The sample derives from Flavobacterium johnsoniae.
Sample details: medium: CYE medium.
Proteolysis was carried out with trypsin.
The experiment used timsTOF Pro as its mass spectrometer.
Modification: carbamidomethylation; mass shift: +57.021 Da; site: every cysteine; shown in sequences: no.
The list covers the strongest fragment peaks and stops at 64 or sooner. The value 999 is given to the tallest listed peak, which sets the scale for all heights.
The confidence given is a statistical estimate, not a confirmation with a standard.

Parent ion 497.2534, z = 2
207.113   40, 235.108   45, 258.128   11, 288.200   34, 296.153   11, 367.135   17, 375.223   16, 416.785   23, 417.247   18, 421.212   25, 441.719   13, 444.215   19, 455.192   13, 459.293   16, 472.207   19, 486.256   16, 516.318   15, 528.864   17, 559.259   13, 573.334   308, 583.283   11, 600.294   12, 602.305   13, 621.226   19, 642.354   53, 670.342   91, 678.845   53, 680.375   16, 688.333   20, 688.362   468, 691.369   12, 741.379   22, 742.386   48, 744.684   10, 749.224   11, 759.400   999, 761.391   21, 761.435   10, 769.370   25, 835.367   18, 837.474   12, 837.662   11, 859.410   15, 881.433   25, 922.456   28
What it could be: {"AYAN(deam)GVELR": "99%"}
Mods: deamidation on N4 | Chemical formula: C43H68N12O15 | Theoretical neutral mass: 992.4927 Da | Source protein: D-3-phosphoglycerate dehydrogenase (SAMN05444388_105205, A0A1M5P242) | Neutral mass: 992.492 Da | Stretches of unproven order: L8-R9
What each peak is: y7 759.400 | y6 688.362 | y5 573.334 | y6-18 670.342 | y7-17 742.386 | b2 235.108 | a2 207.113 | y2 288.200 | y8 922.456 | y7-18 741.379 | y3 417.247 | y4 516.318 | b6-18 559.259